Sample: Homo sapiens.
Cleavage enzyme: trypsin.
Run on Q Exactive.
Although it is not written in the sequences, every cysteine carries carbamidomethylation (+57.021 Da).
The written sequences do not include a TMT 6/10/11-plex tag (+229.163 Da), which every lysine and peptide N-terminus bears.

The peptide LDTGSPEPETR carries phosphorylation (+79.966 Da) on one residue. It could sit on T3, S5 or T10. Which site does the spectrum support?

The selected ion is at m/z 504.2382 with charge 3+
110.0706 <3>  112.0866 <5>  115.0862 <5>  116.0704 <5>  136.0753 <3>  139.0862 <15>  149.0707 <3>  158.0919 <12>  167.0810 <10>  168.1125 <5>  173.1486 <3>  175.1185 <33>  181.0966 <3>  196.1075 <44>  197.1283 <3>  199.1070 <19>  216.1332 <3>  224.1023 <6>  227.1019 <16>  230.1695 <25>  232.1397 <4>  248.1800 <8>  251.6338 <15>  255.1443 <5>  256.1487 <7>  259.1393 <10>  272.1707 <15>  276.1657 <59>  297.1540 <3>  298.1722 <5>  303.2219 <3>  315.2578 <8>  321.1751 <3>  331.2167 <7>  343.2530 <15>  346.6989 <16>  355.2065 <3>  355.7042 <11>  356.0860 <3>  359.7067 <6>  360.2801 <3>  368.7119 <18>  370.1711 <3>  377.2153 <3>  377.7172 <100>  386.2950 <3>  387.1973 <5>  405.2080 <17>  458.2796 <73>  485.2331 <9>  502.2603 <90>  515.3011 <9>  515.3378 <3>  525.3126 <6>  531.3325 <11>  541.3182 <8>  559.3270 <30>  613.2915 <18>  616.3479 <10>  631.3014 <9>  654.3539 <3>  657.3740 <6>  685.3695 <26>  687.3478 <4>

Checked against b3 at 559.3270 and b4 at 616.3479: S5 fits, no fit for T3. S5 fits y2 at 276.1657, y3 at 405.2080 and y4 at 502.2603; the alternative, T10, fails to. The modification is assigned to S5: LDTGS(ph)PEPETR.

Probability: 99%
Annotated peaks: y1 at 175.1185 | y2 at 276.1657 | y3 at 405.2080 | y4 at 502.2603 | y4(2+) at 251.6338 | y5 at 631.3014 | b1 at 343.2530 | b2 at 458.2796 | b3 at 559.3270 | b4 at 616.3479 | y1-NH3 at 158.0919 | y2-NH3 at 259.1393 | y3-H2O at 387.1973 | y4-NH3 at 485.2331 | y5-H2O at 613.2915 | b3-H2O at 541.3182 | b5-H3PO4 at 685.3695 | a1 at 315.2578 | a3 at 531.3325 | int. PE-CO at 199.1070 | int. PE at 227.1019 | immonium R-NH3 at 112.0866 | tag ion at 230.1695